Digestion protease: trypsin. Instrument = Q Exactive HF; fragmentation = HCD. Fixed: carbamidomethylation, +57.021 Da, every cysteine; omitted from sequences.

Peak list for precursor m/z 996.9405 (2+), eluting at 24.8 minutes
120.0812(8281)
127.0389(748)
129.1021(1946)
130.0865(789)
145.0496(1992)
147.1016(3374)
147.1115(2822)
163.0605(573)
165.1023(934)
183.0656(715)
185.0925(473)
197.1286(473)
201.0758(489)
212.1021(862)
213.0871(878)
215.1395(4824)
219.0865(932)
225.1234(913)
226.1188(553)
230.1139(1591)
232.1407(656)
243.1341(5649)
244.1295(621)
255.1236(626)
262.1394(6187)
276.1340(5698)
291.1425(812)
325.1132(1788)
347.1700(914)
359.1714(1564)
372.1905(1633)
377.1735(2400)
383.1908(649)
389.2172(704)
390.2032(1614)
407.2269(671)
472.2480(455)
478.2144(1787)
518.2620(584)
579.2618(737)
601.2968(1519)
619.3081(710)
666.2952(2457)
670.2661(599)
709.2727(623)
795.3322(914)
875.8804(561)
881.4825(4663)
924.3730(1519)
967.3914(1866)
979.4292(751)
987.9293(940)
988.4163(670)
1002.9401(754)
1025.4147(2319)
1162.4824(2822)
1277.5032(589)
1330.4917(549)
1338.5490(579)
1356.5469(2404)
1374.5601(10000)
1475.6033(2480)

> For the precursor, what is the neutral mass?
Evaluating 2 × (m/z − 1.00728) gives 1991.866 Da.

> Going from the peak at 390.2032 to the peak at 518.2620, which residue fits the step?
Between the peaks lies a gap of 128.0588, matching glutamine (Q), for which the residue mass is 128.0586.

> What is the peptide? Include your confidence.
ELFQTPDHTEESTTDDK (0.99)

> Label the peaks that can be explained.
- 120.0812: imm(F)
- 129.1021: y1-H2O
- 130.0865: y1-NH3
- 147.1115: y1
- 185.0925: PD-CO internal
- 212.1021: QT-H2O internal
- 213.0871: PD internal
- 215.1395: a2
- 225.1234: b2-H2O
- 230.1139: QT internal
- 243.1341: b2
- 244.1295: y2-H2O
- 262.1394: y2
- 276.1340: FQ internal
- 372.1905: b3-H2O
- 377.1735: y3
- 389.2172: LFQ internal
- 390.2032: b3
- 478.2144: y4
- 518.2620: b4
- 579.2618: y5
- 601.2968: b5-H2O
- 619.3081: b5
- 666.2952: y6
- 795.3322: y7
- 875.8804: y15++
- 924.3730: y8
- 987.9293: parent-H2O++
- 988.4163: parent-NH3++
- 1025.4147: y9
- 1162.4824: y10
- 1277.5032: y11
- 1356.5469: y12-H2O
- 1374.5601: y12
- 1475.6033: y13

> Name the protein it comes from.
Proliferation marker protein Ki-67 (MKI67, P46013), residues 2081 to 2097.

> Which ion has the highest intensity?
Ion y12 is the peak at m/z 1374.5601: the last 12 residues (PDHTEESTTDDK), charge 1+.

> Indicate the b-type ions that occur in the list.
b2, b3, b4 and b5.